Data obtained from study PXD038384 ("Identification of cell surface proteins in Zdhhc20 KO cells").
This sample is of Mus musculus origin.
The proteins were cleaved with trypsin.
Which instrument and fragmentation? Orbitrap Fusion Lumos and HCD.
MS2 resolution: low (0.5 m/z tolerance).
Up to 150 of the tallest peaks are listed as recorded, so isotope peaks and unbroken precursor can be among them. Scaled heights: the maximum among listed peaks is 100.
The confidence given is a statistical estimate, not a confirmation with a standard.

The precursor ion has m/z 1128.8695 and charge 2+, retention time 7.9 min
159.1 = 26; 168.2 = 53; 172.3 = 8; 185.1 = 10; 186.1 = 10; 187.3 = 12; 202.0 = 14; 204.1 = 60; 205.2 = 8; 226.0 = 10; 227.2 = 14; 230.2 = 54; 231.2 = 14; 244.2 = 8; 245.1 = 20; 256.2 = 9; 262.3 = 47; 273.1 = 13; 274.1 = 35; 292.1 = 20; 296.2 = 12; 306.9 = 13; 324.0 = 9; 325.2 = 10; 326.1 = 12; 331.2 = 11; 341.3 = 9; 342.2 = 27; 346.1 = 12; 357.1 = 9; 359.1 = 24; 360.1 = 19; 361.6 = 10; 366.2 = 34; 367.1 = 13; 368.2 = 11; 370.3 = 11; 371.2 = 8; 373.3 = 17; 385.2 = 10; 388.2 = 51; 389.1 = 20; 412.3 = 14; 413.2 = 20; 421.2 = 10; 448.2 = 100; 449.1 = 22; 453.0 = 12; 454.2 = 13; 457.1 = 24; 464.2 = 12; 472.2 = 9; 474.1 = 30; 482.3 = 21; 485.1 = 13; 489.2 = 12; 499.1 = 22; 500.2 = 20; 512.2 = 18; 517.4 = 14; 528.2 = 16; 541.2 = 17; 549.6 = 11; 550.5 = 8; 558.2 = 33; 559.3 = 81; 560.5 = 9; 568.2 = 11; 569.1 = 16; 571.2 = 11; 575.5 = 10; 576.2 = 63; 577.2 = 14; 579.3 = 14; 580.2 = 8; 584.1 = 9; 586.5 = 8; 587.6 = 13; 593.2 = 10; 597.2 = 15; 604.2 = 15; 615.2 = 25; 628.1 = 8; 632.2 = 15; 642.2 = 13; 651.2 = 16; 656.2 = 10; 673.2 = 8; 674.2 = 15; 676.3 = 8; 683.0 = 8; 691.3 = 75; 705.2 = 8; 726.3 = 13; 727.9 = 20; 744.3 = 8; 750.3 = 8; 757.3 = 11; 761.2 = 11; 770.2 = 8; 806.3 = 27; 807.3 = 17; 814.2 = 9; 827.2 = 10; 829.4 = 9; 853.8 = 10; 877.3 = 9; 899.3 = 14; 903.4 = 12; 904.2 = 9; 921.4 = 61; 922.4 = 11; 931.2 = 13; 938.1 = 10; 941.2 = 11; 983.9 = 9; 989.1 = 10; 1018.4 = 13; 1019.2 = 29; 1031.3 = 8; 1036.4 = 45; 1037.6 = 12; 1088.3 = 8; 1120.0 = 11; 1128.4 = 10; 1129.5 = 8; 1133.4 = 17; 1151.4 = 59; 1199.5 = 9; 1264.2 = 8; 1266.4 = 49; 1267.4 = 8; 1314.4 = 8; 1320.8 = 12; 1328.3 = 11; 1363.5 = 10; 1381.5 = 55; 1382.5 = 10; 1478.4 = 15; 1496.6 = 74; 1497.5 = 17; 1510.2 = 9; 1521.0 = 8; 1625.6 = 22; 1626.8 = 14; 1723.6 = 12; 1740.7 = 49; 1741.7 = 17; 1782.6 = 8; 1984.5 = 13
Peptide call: SANDEDEDDDDDDDDQGEDK
Probability correct: 99%
Monoisotopic mass: 2255.7218 Da; Error: +1.2 ppm; Protein match: Family with sequence similarity 171, member A1 (Fam171a1, A2ATK9); Protein's organism: Mus musculus
Fragment annotation:
b2 159.1
y2-H2O 244.2
a3 or y2-NH3 245.1
b3-NH3 256.2
y2 262.3
b3 273.1
b4 388.2
y4 448.2
y4 isotope 449.1
a5 489.2
b5 517.4
y5-NH3 559.3
y5 576.2
y5 isotope 577.2
a6 604.2
b6-NH3 615.2
b6 632.2
y6 691.3
b7-NH3 744.3
b7 761.2
y7 806.3
y7 isotope 807.3
y8-H2O 903.4
y8 921.4
y8 isotope 922.4
y9-H2O 1018.4
y9 1036.4
b10-H2O 1088.3
precursor-H2O^2+ 1120.0
y10-H2O 1133.4
y10 1151.4
y11 1266.4
y11 isotope 1267.4
y12-H2O 1363.5
y12 1381.5
y12 isotope 1382.5
y13 1496.6
y13 isotope 1497.5
y14 1625.6
y15-NH3 1723.6
y15 1740.7
y15 isotope 1741.7